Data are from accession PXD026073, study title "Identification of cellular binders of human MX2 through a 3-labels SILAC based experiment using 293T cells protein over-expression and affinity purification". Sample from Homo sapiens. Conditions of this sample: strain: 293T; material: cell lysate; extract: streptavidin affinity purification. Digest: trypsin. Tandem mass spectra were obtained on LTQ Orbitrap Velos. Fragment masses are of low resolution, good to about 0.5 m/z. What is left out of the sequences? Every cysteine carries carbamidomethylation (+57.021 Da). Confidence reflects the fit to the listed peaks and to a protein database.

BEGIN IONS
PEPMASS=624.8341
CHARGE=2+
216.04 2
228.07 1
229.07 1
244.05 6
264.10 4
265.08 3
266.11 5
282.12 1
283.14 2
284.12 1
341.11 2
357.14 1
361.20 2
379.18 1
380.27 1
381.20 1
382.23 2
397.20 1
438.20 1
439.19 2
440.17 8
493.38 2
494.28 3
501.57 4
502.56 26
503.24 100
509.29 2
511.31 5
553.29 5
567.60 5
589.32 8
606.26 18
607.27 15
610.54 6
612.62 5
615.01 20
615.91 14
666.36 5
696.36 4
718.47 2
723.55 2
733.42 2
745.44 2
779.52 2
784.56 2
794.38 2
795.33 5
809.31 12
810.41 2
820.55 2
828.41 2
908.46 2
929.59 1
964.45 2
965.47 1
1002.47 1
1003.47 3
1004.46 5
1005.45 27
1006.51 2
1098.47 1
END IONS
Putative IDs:
  GWPLELLCEK[Label:2H(4)] (prob. 95%)
  GWPLELICEK[Label:2H(4)] (prob. 5%)
Leucine and isoleucine cannot be told apart here.
Modified residues: a SILAC label on K10
Formula: C57H85[2H]4N13O16S
Theoretical neutral mass: 1247.6522 Da
Precursor neutral mass: 1247.654 Da
Fragment assignments, assuming the first: y8^2+ 503.24; y8 1005.45; b7 809.31; y3 440.17; b2 244.05; y6 795.33; y4 553.29; y5 666.36; b6 696.36; y8-18^2+ 494.28; a2 216.04; y8 iso1 1006.51; b7 iso1 810.41